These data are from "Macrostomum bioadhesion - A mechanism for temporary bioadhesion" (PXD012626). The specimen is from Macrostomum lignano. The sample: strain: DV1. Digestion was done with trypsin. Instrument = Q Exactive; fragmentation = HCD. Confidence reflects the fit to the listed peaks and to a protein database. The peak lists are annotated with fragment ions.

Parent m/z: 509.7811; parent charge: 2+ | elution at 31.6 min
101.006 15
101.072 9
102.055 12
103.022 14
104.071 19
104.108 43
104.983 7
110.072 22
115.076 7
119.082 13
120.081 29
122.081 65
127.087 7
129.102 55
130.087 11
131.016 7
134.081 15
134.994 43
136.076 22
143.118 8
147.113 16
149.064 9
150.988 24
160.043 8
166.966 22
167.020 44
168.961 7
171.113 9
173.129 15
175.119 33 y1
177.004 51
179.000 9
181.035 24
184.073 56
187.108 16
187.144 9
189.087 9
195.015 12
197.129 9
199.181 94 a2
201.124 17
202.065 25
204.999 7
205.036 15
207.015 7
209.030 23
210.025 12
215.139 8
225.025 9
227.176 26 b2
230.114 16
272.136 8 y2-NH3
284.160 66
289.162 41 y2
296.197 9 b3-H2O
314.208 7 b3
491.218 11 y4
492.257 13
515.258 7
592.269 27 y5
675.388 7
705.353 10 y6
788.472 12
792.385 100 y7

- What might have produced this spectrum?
  LISLTSDNR, probability 0.99

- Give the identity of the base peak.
  It is y7 at m/z 792.385: the last 7 residues (SLTSDNR), charge 1+.

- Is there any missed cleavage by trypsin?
  None were missed.

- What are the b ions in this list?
  b2 and b3.